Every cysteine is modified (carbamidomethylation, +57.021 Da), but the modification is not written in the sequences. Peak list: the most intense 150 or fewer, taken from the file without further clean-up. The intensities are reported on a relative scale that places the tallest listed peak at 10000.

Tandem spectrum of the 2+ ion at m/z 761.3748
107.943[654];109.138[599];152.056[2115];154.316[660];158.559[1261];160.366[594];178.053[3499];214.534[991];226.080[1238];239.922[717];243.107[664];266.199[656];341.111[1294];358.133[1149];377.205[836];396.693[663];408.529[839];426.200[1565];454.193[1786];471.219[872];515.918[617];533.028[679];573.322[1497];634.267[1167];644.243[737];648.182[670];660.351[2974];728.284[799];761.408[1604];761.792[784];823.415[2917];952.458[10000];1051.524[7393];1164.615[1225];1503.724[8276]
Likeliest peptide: QNDLVEYSPVTEK
Posterior probability: 99%
Alternatives: none
Calculated mass: 1520.7359 Da
Mass error: -0.5 ppm
Backbone bonds with an ion: 8 of 12
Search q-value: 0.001
Neutral mass: 1520.735 Da
Termini: one end was not made by the enzyme
Residues the ladder does not order: Q1-N2, P9-V10, T11-K13
Fragment matches: 226.080 = b2-NH3 | 243.107 = b2 | 341.111 = b3-NH3 | 358.133 = b3 | 377.205 = y3 | 454.193 = b4-NH3 | 471.219 = b4 | 573.322 = y5 | 660.351 = y6 | 823.415 = y7 | 952.458 = y8 | 1051.524 = y9 | 1164.615 = y10

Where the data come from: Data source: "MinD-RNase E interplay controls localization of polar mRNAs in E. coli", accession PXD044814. In terms of species, the sample is from Escherichia coli. Experimental condition: strain: chi1488 (minicell-producing); material: minicells (cell poles); extract: anti-GFP pull-down of MS2-GFP-bound RNA, on-bead tryptic digest. Protease for the digest: trypsin. The instrument in this experiment was Q Exactive Plus. Note that fragments of known charge are reported as if singly charged.